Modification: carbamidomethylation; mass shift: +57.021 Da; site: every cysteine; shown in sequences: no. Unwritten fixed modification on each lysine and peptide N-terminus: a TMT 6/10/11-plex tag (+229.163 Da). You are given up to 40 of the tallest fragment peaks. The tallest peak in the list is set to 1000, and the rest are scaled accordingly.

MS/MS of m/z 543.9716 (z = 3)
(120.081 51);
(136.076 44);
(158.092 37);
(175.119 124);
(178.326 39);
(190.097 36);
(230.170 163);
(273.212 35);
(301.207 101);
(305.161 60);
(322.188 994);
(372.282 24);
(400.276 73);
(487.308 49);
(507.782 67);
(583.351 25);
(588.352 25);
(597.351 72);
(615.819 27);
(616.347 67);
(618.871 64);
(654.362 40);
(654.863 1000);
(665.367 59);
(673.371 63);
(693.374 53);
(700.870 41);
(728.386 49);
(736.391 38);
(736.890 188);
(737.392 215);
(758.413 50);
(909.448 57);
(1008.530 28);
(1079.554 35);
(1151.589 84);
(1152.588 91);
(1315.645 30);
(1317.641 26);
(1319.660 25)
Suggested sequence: AVSEGYKDFR
Assignment confidence: confident, 99%
Modified residues: only the fixed ones
Precursor error: +0.1 ppm
Bonds covered: 8 of 9
Organism: Homo sapiens
Neutral mass: 1628.893 Da
Peaks accounted for:
120.081  Imm-F
136.076  Imm-Y
158.092  y1-NH3
175.119  y1
230.170  whole tag
273.212  a1
301.207  b1
305.161  y2-NH3
322.188  y2
372.282  a2
400.276  b2
487.308  b3
507.782  y6^2+
588.352  a4
597.351  b7^2+
615.819  y8^2+
616.347  b4
654.863  b8^2+
673.371  b5
693.374  GYKD internal

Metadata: The sample derives from Homo sapiens. Sample conditions: material: cultured cells. For digestion, trypsin was used. How were the spectra acquired? On Orbitrap Fusion Lumos, using HCD.